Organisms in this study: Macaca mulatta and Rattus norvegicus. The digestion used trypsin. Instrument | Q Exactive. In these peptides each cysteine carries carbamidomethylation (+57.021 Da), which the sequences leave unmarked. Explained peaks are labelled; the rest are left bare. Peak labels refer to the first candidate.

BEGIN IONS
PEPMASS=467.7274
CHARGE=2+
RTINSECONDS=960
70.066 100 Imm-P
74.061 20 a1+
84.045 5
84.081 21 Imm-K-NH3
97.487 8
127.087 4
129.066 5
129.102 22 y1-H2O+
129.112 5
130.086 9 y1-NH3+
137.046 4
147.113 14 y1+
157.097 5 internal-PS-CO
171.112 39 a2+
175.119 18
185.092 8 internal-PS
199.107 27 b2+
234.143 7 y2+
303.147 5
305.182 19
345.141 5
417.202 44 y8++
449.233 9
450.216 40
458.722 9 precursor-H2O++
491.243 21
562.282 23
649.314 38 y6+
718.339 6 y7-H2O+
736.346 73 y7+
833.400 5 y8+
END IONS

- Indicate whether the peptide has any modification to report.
  Yes, the following: deamidation on N4.

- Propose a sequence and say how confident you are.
  - TPSN[Deamidated]DGKSK	85%

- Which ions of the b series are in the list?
  b2.

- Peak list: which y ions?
  y1, y2, y6, y7 and y8.

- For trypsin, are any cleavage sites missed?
  Number missed: 1, directly after K7.

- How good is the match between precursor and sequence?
  Error in ppm: -0.1 (calculated m/z 467.7274).